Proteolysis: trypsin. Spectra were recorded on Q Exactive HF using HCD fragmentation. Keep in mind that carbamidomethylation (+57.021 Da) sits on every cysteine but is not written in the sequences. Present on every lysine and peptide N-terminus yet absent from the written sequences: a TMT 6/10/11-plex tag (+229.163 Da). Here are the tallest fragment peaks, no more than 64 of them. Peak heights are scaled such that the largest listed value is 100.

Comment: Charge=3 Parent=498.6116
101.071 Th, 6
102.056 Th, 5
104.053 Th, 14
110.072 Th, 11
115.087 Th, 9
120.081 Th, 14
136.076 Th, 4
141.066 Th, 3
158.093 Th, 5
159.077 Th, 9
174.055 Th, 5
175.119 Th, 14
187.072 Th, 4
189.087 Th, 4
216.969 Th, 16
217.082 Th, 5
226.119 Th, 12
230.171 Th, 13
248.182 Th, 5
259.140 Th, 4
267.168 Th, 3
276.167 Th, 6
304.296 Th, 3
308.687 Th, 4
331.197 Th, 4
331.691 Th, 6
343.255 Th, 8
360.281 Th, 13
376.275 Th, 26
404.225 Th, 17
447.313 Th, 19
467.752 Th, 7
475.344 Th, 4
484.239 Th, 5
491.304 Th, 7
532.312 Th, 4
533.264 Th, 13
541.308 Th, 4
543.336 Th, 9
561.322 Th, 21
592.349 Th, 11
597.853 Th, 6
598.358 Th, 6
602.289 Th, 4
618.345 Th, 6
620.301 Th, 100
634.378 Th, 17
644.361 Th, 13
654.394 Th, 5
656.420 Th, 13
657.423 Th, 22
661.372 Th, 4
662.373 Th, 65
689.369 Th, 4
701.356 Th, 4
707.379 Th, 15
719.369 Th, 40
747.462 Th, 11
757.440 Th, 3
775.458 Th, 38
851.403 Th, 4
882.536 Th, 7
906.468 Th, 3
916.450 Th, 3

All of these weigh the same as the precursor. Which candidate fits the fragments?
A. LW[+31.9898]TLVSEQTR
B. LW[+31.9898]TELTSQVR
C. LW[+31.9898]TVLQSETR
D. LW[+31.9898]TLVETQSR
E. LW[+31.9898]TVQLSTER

Candidate A.

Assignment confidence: 90%
Fragment ions: 620.301 y5; 662.373 b3; 719.369 y6; 775.458 b4; 561.322 b2; 634.378 a3; 404.225 y3; 175.119 y1; 230.171 tag ion; 644.361 b3-H2O; 533.264 y4; 747.462 a4; 343.255 b1; 101.071 Imm-Q; 276.167 y2; 217.082 SE internal; 158.093 y1-NH3; 102.056 Imm-E; 189.087 SE-CO internal; 701.356 y6-H2O; 259.140 y2-NH3; 602.289 y5-H2O; 757.440 b4-H2O